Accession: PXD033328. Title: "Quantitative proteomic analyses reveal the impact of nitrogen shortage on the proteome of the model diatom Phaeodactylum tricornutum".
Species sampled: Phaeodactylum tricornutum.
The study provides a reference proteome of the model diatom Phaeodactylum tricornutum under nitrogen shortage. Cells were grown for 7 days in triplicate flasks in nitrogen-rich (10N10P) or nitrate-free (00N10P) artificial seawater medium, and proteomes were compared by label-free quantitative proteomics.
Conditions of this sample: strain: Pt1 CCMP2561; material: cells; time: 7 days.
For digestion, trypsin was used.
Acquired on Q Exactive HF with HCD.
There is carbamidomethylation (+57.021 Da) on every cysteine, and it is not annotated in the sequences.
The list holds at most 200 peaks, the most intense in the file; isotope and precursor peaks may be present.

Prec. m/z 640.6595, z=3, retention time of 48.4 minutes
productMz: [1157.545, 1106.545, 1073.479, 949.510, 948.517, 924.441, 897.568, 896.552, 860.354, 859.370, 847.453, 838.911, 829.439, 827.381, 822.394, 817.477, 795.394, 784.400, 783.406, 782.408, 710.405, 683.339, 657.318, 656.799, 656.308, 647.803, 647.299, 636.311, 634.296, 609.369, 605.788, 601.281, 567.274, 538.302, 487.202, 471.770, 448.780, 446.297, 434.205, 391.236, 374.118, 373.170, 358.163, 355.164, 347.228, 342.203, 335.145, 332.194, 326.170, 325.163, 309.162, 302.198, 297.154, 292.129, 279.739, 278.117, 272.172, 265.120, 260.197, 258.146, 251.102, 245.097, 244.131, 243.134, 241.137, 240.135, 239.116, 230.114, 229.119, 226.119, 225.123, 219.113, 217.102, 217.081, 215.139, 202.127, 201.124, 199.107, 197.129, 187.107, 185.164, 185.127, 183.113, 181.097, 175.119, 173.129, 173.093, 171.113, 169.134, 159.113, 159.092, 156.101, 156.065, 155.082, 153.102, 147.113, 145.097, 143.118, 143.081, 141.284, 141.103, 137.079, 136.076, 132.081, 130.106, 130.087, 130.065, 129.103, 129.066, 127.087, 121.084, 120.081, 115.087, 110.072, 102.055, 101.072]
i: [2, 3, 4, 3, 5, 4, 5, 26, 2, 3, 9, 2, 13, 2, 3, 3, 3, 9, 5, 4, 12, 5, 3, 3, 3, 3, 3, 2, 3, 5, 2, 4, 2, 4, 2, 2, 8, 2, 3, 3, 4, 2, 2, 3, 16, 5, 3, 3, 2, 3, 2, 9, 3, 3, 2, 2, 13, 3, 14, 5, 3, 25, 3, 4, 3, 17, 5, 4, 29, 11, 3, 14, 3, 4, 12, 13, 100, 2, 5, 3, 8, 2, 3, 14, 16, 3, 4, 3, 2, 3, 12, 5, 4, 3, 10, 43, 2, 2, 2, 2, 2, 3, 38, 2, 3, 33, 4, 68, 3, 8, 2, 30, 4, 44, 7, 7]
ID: DIEKDEELTHTYVSLK
Estimated confidence: 99%
Elemental formula: C84H134N20O31 | Precursor mass error: +2.2 ppm | Share of listed intensity explained: 57% | Backbone bonds with an ion: 12 of 15 | Species: Phaeodactylum tricornutum | Measured neutral mass: 1918.957 Da | Order not fixed by the main ion series: D1-I2, K4-D5
Peak assignments: 102.055 (E immonium) | 110.072 (H immonium) | 129.103 (y1-H2O+) | 130.087 (y1-NH3+) | 130.106 (y1-H2O+ iso1) | 136.076 (Y immonium) | 137.079 (Y immonium iso1) | 147.113 (y1+) | 159.113 (int. VS-CO) | 187.107 (int. VS) | 201.124 (a2+) | 202.127 (a2+ iso1) | 215.139 (y4-NH3++) | 225.123 (int. IE-H2O) | 229.119 (b2+) | 239.116 (int. TH) | 240.135 (int. EK-H2O) | 241.137 (int. EK-H2O iso1) | 243.134 (int. IE) | 244.131 (int. KD) | 258.146 (int. EK) | 260.197 (y2+) | 265.120 (int. TY) | 347.228 (y3+) | 355.164 (int. EKD-H2O) | 358.163 (b3+) | 373.170 (int. EKD) | 374.118 (int. DEE) | 446.297 (y4+) | 487.202 (int. DEEL) | 601.281 (b5+) | 605.788 (b10++) | 609.369 (y5+) | 647.299 (b11-H2O++) | 647.803 (b11-NH3++) | 656.308 (b11++) | 710.405 (y6+) | 847.453 (y7+) | 859.370 (b7+) | 948.517 (y8+) | 1073.479 (b9+)